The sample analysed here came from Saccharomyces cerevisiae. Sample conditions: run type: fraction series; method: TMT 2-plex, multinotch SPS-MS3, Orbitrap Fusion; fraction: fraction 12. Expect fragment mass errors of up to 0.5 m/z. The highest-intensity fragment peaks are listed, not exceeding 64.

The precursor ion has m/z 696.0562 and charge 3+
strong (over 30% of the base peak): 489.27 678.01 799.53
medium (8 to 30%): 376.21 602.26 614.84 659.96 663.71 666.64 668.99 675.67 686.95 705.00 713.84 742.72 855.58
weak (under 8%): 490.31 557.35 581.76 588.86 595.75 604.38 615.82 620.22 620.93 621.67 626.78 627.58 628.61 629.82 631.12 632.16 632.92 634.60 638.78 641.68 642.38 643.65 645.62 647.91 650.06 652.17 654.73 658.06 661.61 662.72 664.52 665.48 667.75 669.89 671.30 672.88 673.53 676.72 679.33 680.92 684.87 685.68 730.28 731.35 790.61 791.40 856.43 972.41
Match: [+229.1629]-ERERK[+114.0429]AK[+114.0429]ELLDK[+114.0429]
P(correct): 0.75
Lower-ranked matches: none in contention
Precursor neutral mass: 2085.147 Da
Explained peaks:
- 376.21: y2
- 489.27: y3
- 490.31: y3 M+1
- 602.26: y4
- 678.01: b7++
- 742.72: b8++
- 799.53: b9++